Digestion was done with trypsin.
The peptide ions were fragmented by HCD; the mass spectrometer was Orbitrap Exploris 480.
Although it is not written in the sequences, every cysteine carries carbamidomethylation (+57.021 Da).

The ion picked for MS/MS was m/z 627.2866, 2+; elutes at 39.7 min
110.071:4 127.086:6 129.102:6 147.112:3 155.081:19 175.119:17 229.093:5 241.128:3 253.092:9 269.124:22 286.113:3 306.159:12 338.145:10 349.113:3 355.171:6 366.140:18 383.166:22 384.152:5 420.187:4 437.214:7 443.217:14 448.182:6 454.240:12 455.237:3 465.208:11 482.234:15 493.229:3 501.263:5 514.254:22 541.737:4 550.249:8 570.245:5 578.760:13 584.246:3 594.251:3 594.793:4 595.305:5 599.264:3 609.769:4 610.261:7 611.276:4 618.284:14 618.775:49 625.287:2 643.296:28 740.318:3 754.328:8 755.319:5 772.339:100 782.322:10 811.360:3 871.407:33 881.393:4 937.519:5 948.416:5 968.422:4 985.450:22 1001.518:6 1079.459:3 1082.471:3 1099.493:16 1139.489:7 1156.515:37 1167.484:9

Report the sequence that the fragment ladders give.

The neutral mass is 1252.559 Da for the 2+ precursor at m/z 627.2866.

The y ions, taken from the C-terminus, build up from water plus a proton (19.018):
y1 175.119: +156.101 = R
y2 306.159: +131.040 = M
y3 443.217: +137.058 = H
y4 514.254: +71.037 = A
y5 643.296: +129.042 = E
y6 772.339: +129.043 = E
y7 871.407: +99.068 = V
y8 985.450: +114.043 = N
y9 1099.493: +114.043 = N
y10 1156.515: +57.022 = G
What is left from the last y ion to MH+: 97.05 = P

The b ions, taken from the N-terminus, build up from a proton (1.007):
b2 155.081: +154.074 = a gap consistent with G + P
b3 269.124: +114.043 = N
b4 383.166: +114.042 = N
b5 482.234: +99.068 = V
b6 611.276: +129.042 = E
b7 740.318: +129.042 = E
b8 811.360: +71.042 = A
b9 948.416: +137.056 = H
b10 1079.459: +131.043 = M
Spacing between the final b ion and MH+ minus water: 156.10 = R

The matching sequence is PGNNVEEAHMR, which has a calculated mass of 1252.562 Da.

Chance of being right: 99%
Fragment assignments: y1+ (175.119), y2+ (306.159), y3+ (443.217), y4+ (514.254), y5+ (643.296), y6+ (772.339), y7+ (871.407), y8+ (985.450), y8++ (493.229), y9+ (1099.493), y9++ (550.249), y10+ (1156.515), y10++ (578.760), b2+ (155.081), b3+ (269.124), b4+ (383.166), b5+ (482.234), b6+ (611.276), b7+ (740.318), b8+ (811.360), b9+ (948.416), b10+ (1079.459), y5-H2O+ (625.287), y6-H2O+ (754.328), y6-NH3+ (755.319), y8-NH3+ (968.422), y9-NH3+ (1082.471), y9-NH3++ (541.737), y10-NH3+ (1139.489), y10-NH3++ (570.245), b4-NH3+ (366.140), b5-NH3+ (465.208), b6-NH3+ (594.251), a2+ (127.086), a3+ (241.128), a4+ (355.171), a5+ (454.240), parent-H2O++ (618.284), parent-NH3++ (618.775), internal-NN (229.093), internal-GNN (286.113), internal-EAH (338.145), imm(H) (110.071)